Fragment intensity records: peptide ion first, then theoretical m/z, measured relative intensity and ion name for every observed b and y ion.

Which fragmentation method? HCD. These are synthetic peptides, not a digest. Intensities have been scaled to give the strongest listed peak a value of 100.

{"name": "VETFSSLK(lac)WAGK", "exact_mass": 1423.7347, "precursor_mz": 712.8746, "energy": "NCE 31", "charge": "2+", "data": [[147.113, 86, "y1"], [204.134, 41, "y2"], [229.118, 100, "b2"], [275.171, 40, "y3"], [330.166, 31, "b3"], [461.251, 46, "y4"], [474.761, 2, "y8^2"], [548.295, 14, "y9^2"], [564.266, 14, "b5"], [611.311, 8, "b10^2"], [651.298, 1, "b6"], [661.367, 32, "y5"], [764.383, 9, "b7"], [774.451, 10, "y6"], [861.483, 20, "y7"], [948.515, 53, "y8"], [1095.583, 26, "y9"], [1196.631, 27, "y10"], [1221.615, 5, "b10"], [1278.636, 3, "b11"], [1325.674, 8, "y11"]]}

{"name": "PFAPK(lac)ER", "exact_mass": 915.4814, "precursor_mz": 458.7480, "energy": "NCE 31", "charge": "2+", "data": [[175.119, 23, "y1"], [245.128, 64, "b2"], [301.169, 12, "y4^2"], [304.162, 6, "y2"], [307.171, 1, "b5^2"], [316.166, 23, "b3"], [336.687, 5, "y5^2"], [410.222, 2, "y6^2"], [504.278, 3, "y3"], [601.330, 100, "y4"], [613.334, 2, "b5"], [672.367, 84, "y5"], [742.377, 1, "b6"], [819.436, 55, "y6"]]}

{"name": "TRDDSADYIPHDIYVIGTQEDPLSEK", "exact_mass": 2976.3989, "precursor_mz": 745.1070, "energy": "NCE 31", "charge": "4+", "data": [[147.113, 79, "y1"], [276.155, 21, "y2"], [287.166, 24, "y5^2"], [344.679, 6, "y6^2"], [363.187, 54, "y3"], [373.183, 23, "b3"], [381.157, 2, "b7^2"], [409.201, 5, "y7^2"], [462.869, 1, "b12^3"], [473.230, 7, "y8^2"], [476.271, 9, "y4"], [488.210, 10, "b4"], [519.230, 1, "b9^2"], [523.754, 7, "y9^2"], [554.918, 1, "b14^3"], [573.324, 77, "y5"], [608.806, 8, "y11^2"], [636.286, 16, "b11^2"], [646.279, 6, "b6"], [678.325, 11, "b18^3"], [685.353, 1, "y18^3"], [688.351, 46, "y6"], [693.800, 56, "b12^2"], [739.707, 13, "y19^3"], [750.342, 90, "b13^2"], [761.306, 35, "b7"], [778.050, 4, "y20^3"], [817.394, 42, "y7"], [831.873, 100, "b14^2"], [872.414, 6, "b23^3"], [881.408, 42, "b15^2"], [901.424, 4, "b24^3"], [924.369, 14, "b8"], [937.950, 16, "b16^2"], [944.438, 12, "b25^3"], [945.452, 15, "y8"], [959.458, 1, "y25^3"], [966.460, 13, "b17^2"], [1027.526, 11, "y18^2"], [1037.453, 51, "b9"], [1081.013, 3, "b19^2"], [1103.521, 27, "y10"], [1134.506, 3, "b10"], [1166.571, 2, "y20^2"], [1216.606, 5, "y11"], [1360.632, 2, "y24^2"], [1386.592, 1, "b12"]]}

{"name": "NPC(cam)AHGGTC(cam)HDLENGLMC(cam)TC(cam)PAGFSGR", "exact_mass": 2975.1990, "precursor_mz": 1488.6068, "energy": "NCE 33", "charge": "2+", "data": [[175.119, 52, "y1"], [212.103, 17, "b2"], [319.172, 51, "y3"], [523.262, 100, "y5"], [764.329, 28, "y14^2"]]}

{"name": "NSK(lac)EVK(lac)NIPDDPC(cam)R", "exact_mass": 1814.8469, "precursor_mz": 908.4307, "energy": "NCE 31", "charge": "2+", "data": [[175.119, 100, "y1"], [202.082, 22, "b2"], [402.198, 96, "b3"], [531.241, 57, "b4"], [630.309, 27, "b5"], [741.360, 20, "b12^2"], [807.893, 4, "y12^2"], [830.425, 21, "b6"], [944.468, 27, "b7"], [1057.552, 31, "b8"], [1269.632, 5, "b10"]]}

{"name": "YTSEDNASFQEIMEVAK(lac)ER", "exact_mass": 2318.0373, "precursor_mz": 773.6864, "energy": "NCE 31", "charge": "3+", "data": [[175.119, 49, "y1"], [265.118, 10, "b2"], [288.161, 25, "y4^2"], [304.162, 8, "y2"], [337.695, 1, "y5^2"], [467.737, 3, "y7^2"], [481.193, 1, "b4"], [575.315, 27, "y4"], [674.383, 42, "y5"], [710.263, 4, "b6"], [781.300, 1, "b7"], [803.426, 24, "y6"], [868.332, 1, "b8"], [934.466, 100, "y7"], [984.454, 4, "y16^2"], [1008.449, 7, "b17^2"], [1047.550, 13, "y8"], [1143.459, 6, "b10"], [1176.593, 17, "y9"], [1272.501, 3, "b11"], [1304.651, 2, "y10"]]}

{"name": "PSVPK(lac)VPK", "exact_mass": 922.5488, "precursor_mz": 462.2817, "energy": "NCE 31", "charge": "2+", "data": [[147.113, 11, "y1"], [185.092, 63, "b2"], [244.166, 35, "y2"], [284.160, 16, "b3"], [291.168, 3, "b5^2"], [320.705, 9, "y5^2"], [343.234, 8, "y3"], [370.239, 7, "y6^2"], [381.213, 2, "b4"], [543.350, 3, "y4"], [581.329, 9, "b5"], [640.403, 100, "y5"], [680.398, 5, "b6"], [739.471, 19, "y6"], [826.503, 34, "y7"]]}

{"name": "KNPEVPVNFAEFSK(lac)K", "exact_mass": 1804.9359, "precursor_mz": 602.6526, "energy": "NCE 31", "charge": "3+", "data": [[147.113, 26, "y1"], [243.145, 23, "b2"], [291.168, 3, "y4^2"], [333.184, 19, "b6^2"], [347.229, 33, "y2"], [434.261, 12, "y3"], [439.740, 8, "b8^2"], [568.309, 100, "b5"], [581.329, 11, "y4"], [710.372, 50, "y5"], [764.430, 15, "b7"], [781.409, 56, "y6"], [782.406, 18, "y13^2"], [830.422, 4, "b14^2"], [878.473, 39, "b8"], [928.477, 7, "y7"], [1042.520, 31, "y8"], [1141.589, 9, "y9"]]}

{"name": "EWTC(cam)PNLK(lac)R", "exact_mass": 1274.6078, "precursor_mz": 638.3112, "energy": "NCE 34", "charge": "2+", "data": [[175.119, 46, "y1"], [316.129, 5, "b2"], [350.211, 7, "y5^2"], [375.235, 8, "y2"], [417.177, 3, "b3"], [488.319, 5, "y3"], [602.362, 7, "y4"], [699.415, 100, "y5"]]}